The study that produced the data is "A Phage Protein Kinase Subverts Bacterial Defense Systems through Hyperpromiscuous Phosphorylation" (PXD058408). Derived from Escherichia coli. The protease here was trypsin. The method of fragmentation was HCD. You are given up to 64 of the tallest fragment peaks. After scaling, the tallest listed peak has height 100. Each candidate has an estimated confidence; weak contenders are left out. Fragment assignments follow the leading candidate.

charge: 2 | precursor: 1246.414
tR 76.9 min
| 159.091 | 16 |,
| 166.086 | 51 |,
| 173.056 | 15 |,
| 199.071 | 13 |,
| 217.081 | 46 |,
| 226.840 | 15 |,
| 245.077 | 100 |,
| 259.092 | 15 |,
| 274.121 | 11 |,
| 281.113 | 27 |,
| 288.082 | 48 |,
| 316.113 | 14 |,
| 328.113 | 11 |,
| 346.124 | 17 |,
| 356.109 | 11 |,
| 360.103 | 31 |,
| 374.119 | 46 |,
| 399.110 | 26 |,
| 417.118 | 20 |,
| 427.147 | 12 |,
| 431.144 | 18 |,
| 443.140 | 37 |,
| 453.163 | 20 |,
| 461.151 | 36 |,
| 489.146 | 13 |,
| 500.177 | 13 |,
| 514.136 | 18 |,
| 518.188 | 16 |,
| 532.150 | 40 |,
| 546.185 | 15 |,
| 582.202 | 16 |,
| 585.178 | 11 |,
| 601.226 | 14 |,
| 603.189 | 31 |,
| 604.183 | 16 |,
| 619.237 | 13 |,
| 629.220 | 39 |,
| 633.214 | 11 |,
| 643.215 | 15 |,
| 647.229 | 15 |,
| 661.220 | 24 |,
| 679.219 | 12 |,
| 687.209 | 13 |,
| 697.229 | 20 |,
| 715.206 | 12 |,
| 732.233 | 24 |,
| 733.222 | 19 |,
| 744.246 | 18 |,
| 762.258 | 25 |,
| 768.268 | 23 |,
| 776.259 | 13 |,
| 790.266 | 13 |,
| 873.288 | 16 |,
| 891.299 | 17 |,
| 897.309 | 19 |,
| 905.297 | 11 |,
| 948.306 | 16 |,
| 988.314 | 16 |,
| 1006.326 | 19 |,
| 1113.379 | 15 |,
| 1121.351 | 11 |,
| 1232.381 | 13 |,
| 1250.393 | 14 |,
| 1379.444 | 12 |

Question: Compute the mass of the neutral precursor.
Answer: The m/z less the proton mass (1.00728), all multiplied by 2, is 2490.813 Da.

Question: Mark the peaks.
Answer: 166.09 -> y1; 281.11 -> y2; 453.16 -> y4; 582.20 -> y5; 697.23 -> y6; 768.27 -> y7; 897.31 -> y8; 1113.38 -> y10; 245.08 -> b2; 374.12 -> b3; 461.15 -> b4; 647.23 -> b5; 762.26 -> b6; 891.30 -> b7; 1006.33 -> b8; 1121.35 -> b9; 1250.39 -> b10; 1379.44 -> b11; 679.22 -> y6-H2O; 356.11 -> b3-H2O; 443.14 -> b4-H2O; 629.22 -> b5-H2O; 744.25 -> b6-H2O; 873.29 -> b7-H2O; 988.31 -> b8-H2O; 1232.38 -> b10-H2O; 217.08 -> a2; 346.12 -> a3; 619.24 -> a5; 173.06 -> DG internal; 259.09 -> EE internal; 288.08 -> DGD internal; 316.11 -> EAD internal; 360.10 -> DED internal; 489.15 -> EDDE internal; 518.19 -> ESWD internal; 546.19 -> WDED internal; 159.09 -> Imm-W

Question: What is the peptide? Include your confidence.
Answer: DEESWDEDDEESEEADEDGDF
Match confidence: very high

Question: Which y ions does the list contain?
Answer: y1, y2, y4, y5, y6, y7, y8 and y10.

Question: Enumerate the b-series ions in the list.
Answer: b2, b3, b4, b5, b6, b7, b8, b9, b10 and b11.

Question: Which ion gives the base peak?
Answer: The ion b2 accounts for m/z 245.077: the first 2 residues (DE), charge 1+.